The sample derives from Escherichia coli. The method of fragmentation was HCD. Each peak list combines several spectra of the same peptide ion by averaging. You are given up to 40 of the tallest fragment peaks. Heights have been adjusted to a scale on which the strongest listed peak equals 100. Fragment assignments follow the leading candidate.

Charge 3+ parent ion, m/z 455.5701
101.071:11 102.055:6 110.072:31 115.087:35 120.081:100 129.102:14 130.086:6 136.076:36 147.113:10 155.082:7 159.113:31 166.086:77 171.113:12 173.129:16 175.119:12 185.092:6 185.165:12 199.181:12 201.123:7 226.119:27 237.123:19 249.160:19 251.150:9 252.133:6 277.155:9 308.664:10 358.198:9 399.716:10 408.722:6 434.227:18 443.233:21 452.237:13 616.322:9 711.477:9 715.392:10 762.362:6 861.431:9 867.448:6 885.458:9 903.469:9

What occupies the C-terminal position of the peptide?
F, phenylalanine.

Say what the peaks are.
[(101.071, "Imm-Q"), (102.055, "Imm-E"), (110.072, "Imm-H"), (120.081, "Imm-F"), (166.086, "y1"), (173.129, "internal-VT-CO"), (185.092, "internal-SP"), (201.123, "internal-VT"), (226.119, "internal-PQ"), (237.123, "y2"), (251.150, "b2"), (308.664, "b5++"), (358.198, "b6++"), (399.716, "b7-H2O++"), (408.722, "b7++"), (443.233, "b8-H2O++"), (452.237, "b8++"), (616.322, "b5"), (715.392, "b6"), (885.458, "b8-H2O"), (903.469, "b8")]

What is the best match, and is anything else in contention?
{"HLVHEVTSPQAF": "99%"}